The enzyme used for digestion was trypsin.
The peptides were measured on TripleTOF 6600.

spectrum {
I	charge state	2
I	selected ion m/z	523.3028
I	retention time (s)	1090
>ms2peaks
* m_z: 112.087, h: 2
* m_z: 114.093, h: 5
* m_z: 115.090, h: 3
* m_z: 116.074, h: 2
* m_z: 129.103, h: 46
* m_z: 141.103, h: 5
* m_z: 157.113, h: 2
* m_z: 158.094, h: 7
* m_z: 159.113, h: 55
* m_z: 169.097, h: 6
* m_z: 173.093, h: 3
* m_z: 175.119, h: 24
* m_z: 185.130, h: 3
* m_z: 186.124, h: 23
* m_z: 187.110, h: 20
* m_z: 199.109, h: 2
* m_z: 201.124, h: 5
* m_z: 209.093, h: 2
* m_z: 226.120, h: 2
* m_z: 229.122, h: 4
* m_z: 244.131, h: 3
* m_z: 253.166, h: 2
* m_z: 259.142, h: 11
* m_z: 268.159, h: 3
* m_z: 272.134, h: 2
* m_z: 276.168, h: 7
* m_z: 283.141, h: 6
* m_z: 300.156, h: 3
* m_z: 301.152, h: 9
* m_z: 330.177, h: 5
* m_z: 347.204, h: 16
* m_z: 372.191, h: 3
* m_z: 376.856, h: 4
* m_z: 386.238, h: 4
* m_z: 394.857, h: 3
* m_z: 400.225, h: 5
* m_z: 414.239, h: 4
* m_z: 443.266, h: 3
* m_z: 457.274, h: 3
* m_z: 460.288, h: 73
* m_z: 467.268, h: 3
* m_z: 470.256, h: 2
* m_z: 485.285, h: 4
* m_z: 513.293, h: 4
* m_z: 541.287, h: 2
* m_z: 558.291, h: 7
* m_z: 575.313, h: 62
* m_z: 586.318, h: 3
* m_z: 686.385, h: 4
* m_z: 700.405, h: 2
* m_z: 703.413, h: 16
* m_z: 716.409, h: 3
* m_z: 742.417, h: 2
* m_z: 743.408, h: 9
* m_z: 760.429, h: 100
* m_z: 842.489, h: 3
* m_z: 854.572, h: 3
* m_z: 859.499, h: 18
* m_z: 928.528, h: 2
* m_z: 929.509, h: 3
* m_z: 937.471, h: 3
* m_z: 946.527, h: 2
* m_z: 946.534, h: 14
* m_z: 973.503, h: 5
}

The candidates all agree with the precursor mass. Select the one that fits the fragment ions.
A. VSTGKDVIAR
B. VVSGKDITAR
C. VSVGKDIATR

Answer: C
Matching b and y ions: 4 for A, 8 for B and 11 for C.

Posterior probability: 99%
Explained peaks:
y1+: 175.119
y2+: 276.168
y3+: 347.204
y4+: 460.288
y5+: 575.313
y6+: 703.413
y7+: 760.429
y8+: 859.499
y9+: 946.534
b2+: 187.110
b6+: 586.318
y1-NH3+: 158.094
y2-NH3+: 259.142
y3-NH3+: 330.177
y4-NH3+: 443.266
y5-NH3+: 558.291
y6-NH3+: 686.385
y7-H2O+: 742.417
y7-NH3+: 743.408
y8-NH3+: 842.489
y9-H2O+: 928.528
y9-NH3+: 929.509
b2-H2O+: 169.097
a2+: 159.113
internal AT: 173.093
internal IA: 185.130
internal GK: 186.124
internal KD: 244.131
internal DIA: 300.156
internal GKD: 301.152
Imm-R-NH3: 112.087